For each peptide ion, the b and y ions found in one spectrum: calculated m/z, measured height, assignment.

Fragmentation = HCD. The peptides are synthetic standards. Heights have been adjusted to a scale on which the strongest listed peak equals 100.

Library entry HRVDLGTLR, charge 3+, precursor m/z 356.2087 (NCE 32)
147.587(14) "b(2)(2+)",
175.119(44) "y(1)",
195.129(2) "y(3)(2+)",
197.121(2) "b(3)(2+)",
254.635(100) "b(4)(2+)",
288.203(15) "y(2)",
294.167(8) "b(2)",
311.177(2) "b(5)(2+)",
339.688(5) "b(6)(2+)",
389.251(12) "y(3)",
390.212(9) "b(7)(2+)",
393.236(2) "b(3)",
446.272(40) "y(4)",
465.280(10) "y(8)(2+)",
508.263(18) "b(4)",
559.356(16) "y(5)",
674.383(3) "y(6)",
678.368(4) "b(6)",
773.452(2) "y(7)"

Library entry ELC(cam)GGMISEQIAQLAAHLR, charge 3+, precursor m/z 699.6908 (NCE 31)
175.119(26) "y(1)",
243.134(16) "b(2)",
288.203(17) "y(2)",
403.165(11) "b(3)",
425.262(29) "y(3)",
440.262(4) "y(8)(2+)",
496.299(41) "y(4)",
496.804(3) "y(9)(2+)",
560.833(8) "y(10)(2+)",
567.336(63) "y(5)",
625.354(8) "y(11)(2+)",
668.870(55) "y(12)(2+)",
680.420(44) "y(6)",
725.412(45) "y(13)(2+)",
761.332(5) "b(7)",
790.932(9) "y(14)(2+)",
808.479(47) "y(7)",
819.443(19) "y(15)(2+)",
847.954(66) "y(16)(2+)",
879.516(100) "y(8)",
927.969(39) "y(17)(2+)",
992.600(32) "y(9)",
1105.465(6) "b(10)",
1120.659(27) "y(10)",
1249.701(12) "y(11)",
1336.733(25) "y(12)",
1449.817(6) "y(13)"

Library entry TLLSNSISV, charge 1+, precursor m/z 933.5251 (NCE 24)
205.118(1) "y(2)",
215.139(8) "b(2)",
318.202(3) "y(3)",
328.223(11) "b(3)",
405.234(3) "y(4)",
415.255(13) "b(4)",
519.277(11) "y(5)",
529.298(24) "b(5)",
606.309(35) "y(6)",
616.330(85) "b(6)",
719.393(34) "y(7)",
729.414(100) "b(7)",
816.446(38) "b(8)"

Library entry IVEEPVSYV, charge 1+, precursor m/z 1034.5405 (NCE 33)
118.086(1) "y(1)",
213.160(83) "b(2)",
281.150(18) "y(2)",
342.202(62) "b(3)",
368.182(27) "y(3)",
467.250(4) "y(4)",
471.245(40) "b(4)",
564.303(100) "y(5)",
568.298(17) "b(5)",
667.366(6) "b(6)",
693.345(3) "y(6)",
754.398(3) "b(7)",
917.461(2) "b(8)"

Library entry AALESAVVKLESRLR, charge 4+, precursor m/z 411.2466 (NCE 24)
143.081(23) "b(2)",
175.119(1) "y(1)",
256.166(2) "b(3)",
266.172(10) "y(4)(2+)",
367.236(2) "y(9)(3+)",
387.235(1) "y(6)(2+)",
390.915(2) "y(10)(3+)",
419.926(22) "y(11)(3+)",
451.283(5) "y(7)(2+)",
462.940(34) "y(12)(3+)",
500.635(100) "y(13)(3+)",
500.817(11) "y(8)(2+)",
524.314(22) "y(14)(3+)",
550.351(8) "y(9)(2+)",
585.870(7) "y(10)(2+)",
629.385(51) "y(11)(2+)",
693.907(24) "y(12)(2+)"

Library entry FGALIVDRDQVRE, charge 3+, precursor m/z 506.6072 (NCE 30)
148.060(7) "y(1)",
205.097(29) "b(2)",
276.134(19) "b(3)",
389.218(3) "b(4)",
401.712(11) "y(6)(2+)",
459.225(4) "y(7)(2+)",
508.760(29) "y(8)(2+)",
531.289(5) "y(4)",
565.302(59) "y(9)(2+)",
621.844(46) "y(10)(2+)",
657.362(49) "y(11)(2+)",
685.881(100) "b(12)(2+)"

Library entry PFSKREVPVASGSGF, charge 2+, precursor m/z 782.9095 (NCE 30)
166.086(26) "y(1)",
223.108(40) "y(2)",
245.128(14) "b(2)",
310.140(19) "y(3)",
332.160(5) "b(3)",
367.161(10) "y(4)",
422.737(12) "b(7)(2+)",
454.193(33) "y(5)",
460.255(2) "b(4)",
471.264(12) "b(8)(2+)",
520.798(21) "b(9)(2+)",
525.230(31) "y(6)",
556.317(31) "b(10)(2+)",
599.833(36) "b(11)(2+)",
616.357(5) "b(5)",
628.343(38) "b(12)(2+)",
660.849(7) "y(13)(2+)",
671.859(55) "b(13)(2+)",
700.370(43) "b(14)(2+)",
721.352(67) "y(8)",
734.383(5) "y(14)(2+)",
745.399(14) "b(6)",
820.420(5) "y(9)",
844.468(100) "b(7)",
941.520(5) "b(8)",
1040.589(57) "b(9)",
1105.564(5) "y(11)",
1111.626(67) "b(10)",
1198.658(14) "b(11)",
1255.679(17) "b(12)",
1320.691(14) "y(13)",
1342.711(7) "b(13)"

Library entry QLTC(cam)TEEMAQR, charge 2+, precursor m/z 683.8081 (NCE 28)
175.119(19) "y(1)",
242.150(38) "b(2)",
303.178(10) "y(2)",
343.198(15) "b(3)",
374.215(21) "y(3)",
505.255(25) "y(4)",
512.713(19) "y(8)(2+)",
563.237(12) "y(9)(2+)",
634.298(30) "y(5)",
763.340(43) "y(6)",
864.388(60) "y(7)",
1024.419(42) "y(8)",
1125.466(100) "y(9)",
1238.550(6) "y(10)"

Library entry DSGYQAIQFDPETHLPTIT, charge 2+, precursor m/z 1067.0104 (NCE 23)
233.150(6) "y(2)",
423.151(11) "b(4)",
431.250(50) "y(4)",
544.334(6) "y(5)",
551.210(25) "b(5)",
622.247(69) "b(6)",
735.331(86) "b(7)",
782.441(11) "y(7)",
851.889(11) "b(15)(2+)",
855.938(19) "y(15)(2+)",
863.389(31) "b(8)",
900.415(8) "b(16)(2+)",
937.470(6) "y(16)(2+)",
950.939(50) "b(17)(2+)",
965.981(8) "y(17)(2+)",
1007.481(100) "b(18)(2+)",
1008.536(69) "y(9)",
1010.458(42) "b(9)",
1123.563(44) "y(10)",
1125.485(25) "b(10)",
1270.631(31) "y(11)",
1398.690(39) "y(12)",
1511.774(8) "y(13)",
1582.811(6) "y(14)"

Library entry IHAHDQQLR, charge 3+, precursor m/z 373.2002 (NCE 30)
175.119(52) "y(1)",
230.127(4) "b(4)(2+)",
251.150(32) "b(2)",
287.640(7) "b(5)(2+)",
288.203(32) "y(2)",
322.187(4) "b(3)",
351.670(4) "b(6)(2+)",
398.707(71) "y(6)(2+)",
416.262(43) "y(3)",
434.225(55) "y(7)(2+)",
502.755(70) "y(8)(2+)",
544.320(80) "y(4)",
574.273(6) "b(5)",
659.347(100) "y(5)",
796.406(91) "y(6)",
867.443(48) "y(7)"

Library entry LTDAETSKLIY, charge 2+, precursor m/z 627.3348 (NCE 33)
182.081(82) "y(1)",
215.139(64) "b(2)",
295.165(30) "y(2)",
330.166(35) "b(3)",
401.203(15) "b(4)",
423.714(5) "b(8)(2+)",
530.246(11) "b(5)",
536.344(12) "y(4)",
623.376(20) "y(5)",
631.293(8) "b(6)",
718.325(9) "b(7)",
724.424(25) "y(6)",
846.420(53) "b(8)",
853.467(19) "y(7)",
924.504(19) "y(8)",
959.504(100) "b(9)",
1039.531(35) "y(9)",
1072.589(12) "b(10)",
1140.578(12) "y(10)"

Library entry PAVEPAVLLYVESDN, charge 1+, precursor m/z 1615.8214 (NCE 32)
169.097(31) "b(2)",
268.166(71) "b(3)",
397.208(100) "b(4)",
464.162(3) "y(4)",
494.261(6) "b(5)",
565.298(34) "b(6)",
664.366(41) "b(7)",
777.451(40) "b(8)",
890.535(21) "b(9)",
1053.598(9) "b(10)",
1152.666(3) "b(11)",
1281.709(3) "b(12)"